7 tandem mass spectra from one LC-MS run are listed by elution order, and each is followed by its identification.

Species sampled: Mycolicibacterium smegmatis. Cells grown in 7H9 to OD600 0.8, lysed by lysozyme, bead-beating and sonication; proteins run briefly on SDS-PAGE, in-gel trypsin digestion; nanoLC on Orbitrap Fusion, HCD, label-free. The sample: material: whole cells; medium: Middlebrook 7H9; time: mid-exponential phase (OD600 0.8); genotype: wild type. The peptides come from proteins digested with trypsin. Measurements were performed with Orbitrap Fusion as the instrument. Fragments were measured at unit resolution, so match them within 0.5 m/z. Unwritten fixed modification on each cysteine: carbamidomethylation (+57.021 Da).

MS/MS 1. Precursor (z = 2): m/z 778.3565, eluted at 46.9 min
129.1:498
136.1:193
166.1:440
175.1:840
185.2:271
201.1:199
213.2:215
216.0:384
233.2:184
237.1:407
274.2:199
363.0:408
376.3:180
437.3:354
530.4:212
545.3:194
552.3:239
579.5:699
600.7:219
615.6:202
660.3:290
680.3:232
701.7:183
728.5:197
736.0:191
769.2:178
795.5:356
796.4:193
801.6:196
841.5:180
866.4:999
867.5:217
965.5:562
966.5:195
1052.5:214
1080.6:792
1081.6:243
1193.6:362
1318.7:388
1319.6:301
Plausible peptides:
1. TNM[Oxidation]LDVANEDYVR, probability 99%
Modifications: oxidation on M3; Precursor error: +0.0 ppm; Cleavages seen: 10 of 12; Residues whose order the peaks leave open: T1-N2, N8-E9
Peak assignments: imm(Y) at 136.1, y1 at 175.1, b2 at 216.0, y2 at 274.2, b3 at 363.0, y3 at 437.3, y4 at 552.3, parent-H2O(2+) at 769.2, y6 at 795.5, y6 13C at 796.4, y7 at 866.4, y7 13C at 867.5, y8 at 965.5, y8 13C at 966.5, y9 at 1080.6, y9 13C at 1081.6, y10 at 1193.6

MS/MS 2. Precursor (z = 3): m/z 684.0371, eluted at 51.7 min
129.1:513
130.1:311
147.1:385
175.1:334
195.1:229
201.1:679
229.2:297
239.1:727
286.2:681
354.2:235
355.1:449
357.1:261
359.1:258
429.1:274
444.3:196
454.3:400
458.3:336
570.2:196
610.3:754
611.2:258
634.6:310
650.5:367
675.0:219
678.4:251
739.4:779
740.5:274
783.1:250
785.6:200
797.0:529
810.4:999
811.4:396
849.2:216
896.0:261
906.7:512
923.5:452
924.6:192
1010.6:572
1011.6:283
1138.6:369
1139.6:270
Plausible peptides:
1. THDKADDIAALRDGLPTLK, probability 90%
Modifications: none; Precursor error: +2.0 ppm; Cleavages seen: 8 of 18; Residues whose order the peaks leave open: K4-D7, I8-G14, P16-T17
Peak assignments: y1-H2O at 129.1, y1 at 147.1, b2 at 239.1, y5(2+) at 286.2, b3 at 354.2, y4 at 458.3, y12(2+) at 634.6, y18(3+) at 650.5, parent-H2O(3+) at 678.4, b7 at 783.1, b15(2+) at 797.0, y16(2+) at 849.2, b17(2+) at 896.0, y17(2+) at 906.7

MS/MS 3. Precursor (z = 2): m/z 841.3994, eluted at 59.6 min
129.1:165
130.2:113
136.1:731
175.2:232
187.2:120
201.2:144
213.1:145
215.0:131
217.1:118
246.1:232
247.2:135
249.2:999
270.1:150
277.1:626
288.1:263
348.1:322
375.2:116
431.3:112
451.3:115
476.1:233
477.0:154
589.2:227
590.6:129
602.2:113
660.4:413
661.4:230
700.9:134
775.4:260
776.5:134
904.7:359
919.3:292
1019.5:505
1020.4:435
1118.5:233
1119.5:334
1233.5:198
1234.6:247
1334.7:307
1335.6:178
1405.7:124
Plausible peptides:
1. IYATDVDEDALTEAR, probability 99%
Modifications: none; Precursor error: -0.0 ppm; Cleavages seen: 13 of 14; Residues whose order the peaks leave open: I1-Y2
Peak assignments: imm(Y) at 136.1, y1 at 175.2, y2 at 246.1, a2 at 249.2, b2 at 277.1, b3 at 348.1, y3 at 375.2, b4-H2O at 431.3, y4 at 476.1, y5 at 589.2, y6 at 660.4, y6 13C at 661.4, y7 at 775.4, y7 13C at 776.5, y8 at 904.7, y9 at 1019.5, y10 at 1118.5, y11 at 1233.5, y12 at 1334.7, y12 13C at 1335.6, y13 at 1405.7

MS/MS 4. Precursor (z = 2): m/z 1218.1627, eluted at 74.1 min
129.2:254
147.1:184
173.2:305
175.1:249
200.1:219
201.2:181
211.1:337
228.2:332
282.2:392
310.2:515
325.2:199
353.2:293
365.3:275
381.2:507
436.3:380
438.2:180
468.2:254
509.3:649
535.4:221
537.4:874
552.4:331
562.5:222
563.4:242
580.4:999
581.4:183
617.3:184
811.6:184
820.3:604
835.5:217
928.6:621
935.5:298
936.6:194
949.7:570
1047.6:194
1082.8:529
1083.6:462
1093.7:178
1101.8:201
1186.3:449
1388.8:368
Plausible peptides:
1. AKAPLVPGTPDPVKDADEVVAFAK, probability 90%
Modifications: none; Precursor error: +0.0 ppm; Cleavages seen: 8 of 23; Residues whose order the peaks leave open: A1-K2, A3-V6, P7-T9, P10-D11, P12-V19, F22-A23
Peak assignments: y1-H2O at 129.2, y1 at 147.1, b2 at 200.1, y3 at 365.3, y4 at 436.3, y5 at 535.4, a6 at 552.4, b6-H2O at 562.5, b6-NH3 at 563.4, b6 at 580.4, b6 13C at 581.4, b9 at 835.5, y18(2+) at 928.6, b11 at 1047.6, y13 at 1388.8

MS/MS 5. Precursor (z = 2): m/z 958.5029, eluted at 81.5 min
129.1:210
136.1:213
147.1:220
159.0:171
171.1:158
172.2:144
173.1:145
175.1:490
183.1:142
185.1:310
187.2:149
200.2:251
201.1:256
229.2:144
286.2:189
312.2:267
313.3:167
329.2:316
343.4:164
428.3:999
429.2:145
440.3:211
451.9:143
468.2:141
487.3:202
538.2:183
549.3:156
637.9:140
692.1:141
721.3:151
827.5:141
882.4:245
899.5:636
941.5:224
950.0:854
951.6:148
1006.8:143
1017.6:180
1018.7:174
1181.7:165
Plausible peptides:
1. RTNNNLADLIFTDVPGR, probability 90%
Modifications: none; Precursor error: +0.0 ppm; Cleavages seen: 4 of 16; Residues whose order the peaks leave open: R1-D8, L9-D13, P15-G16
Peak assignments: a1 at 129.1, y1 at 175.1, y3-NH3 at 312.2, y3 at 329.2, y4 at 428.3, y4 13C at 429.2, b4-H2O at 468.2, b8-NH3 at 882.4, b8 at 899.5, y9 at 1017.6

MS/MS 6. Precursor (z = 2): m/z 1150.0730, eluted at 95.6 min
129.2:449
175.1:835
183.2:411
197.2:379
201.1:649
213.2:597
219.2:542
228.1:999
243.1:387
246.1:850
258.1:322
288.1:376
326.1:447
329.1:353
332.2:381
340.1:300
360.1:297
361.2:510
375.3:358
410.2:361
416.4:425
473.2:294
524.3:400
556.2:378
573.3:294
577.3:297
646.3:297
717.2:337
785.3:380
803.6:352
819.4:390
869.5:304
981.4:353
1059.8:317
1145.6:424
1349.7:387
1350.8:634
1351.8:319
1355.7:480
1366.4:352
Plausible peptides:
1. FALMNGAAPAPLPAASELTDADR, probability 90%
Modifications: none; Precursor error: +0.0 ppm; Cleavages seen: 7 of 22; Residues whose order the peaks leave open: F1-A2, M4-A10, P11-L12, P13-S16, E17-D20, A21-D22
Peak assignments: y1 at 175.1, b2-H2O at 201.1, b2 at 219.2, b3 at 332.2, y3 at 361.2, y11(2+) at 573.3, b5 or y5 at 577.3, y7 at 819.4, y11 at 1145.6, y13 at 1355.7

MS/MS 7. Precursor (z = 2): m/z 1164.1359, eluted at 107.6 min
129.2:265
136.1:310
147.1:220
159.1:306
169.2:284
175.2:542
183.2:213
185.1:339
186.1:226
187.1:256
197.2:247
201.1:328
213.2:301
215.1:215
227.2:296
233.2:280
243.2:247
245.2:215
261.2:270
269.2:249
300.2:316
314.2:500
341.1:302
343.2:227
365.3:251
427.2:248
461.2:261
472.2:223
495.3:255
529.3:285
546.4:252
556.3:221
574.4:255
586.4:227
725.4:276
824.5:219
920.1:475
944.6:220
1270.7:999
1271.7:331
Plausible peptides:
1. LAELFIEAGLPPGVFQVVQGDK, probability 90%
Modifications: none; Precursor error: -0.0 ppm; Cleavages seen: 8 of 21; Residues whose order the peaks leave open: L1-A2, I6-G9, P11-V17, V18-D21
Peak assignments: y1-H2O at 129.2, y1 at 147.1, b2 at 185.1, y2-NH3 at 245.2, b3 at 314.2, b4 at 427.2, y5-NH3 at 529.3, y5 at 546.4, b5-H2O at 556.3, b5 at 574.4, b9 at 944.6, y12 at 1270.7, y12 13C at 1271.7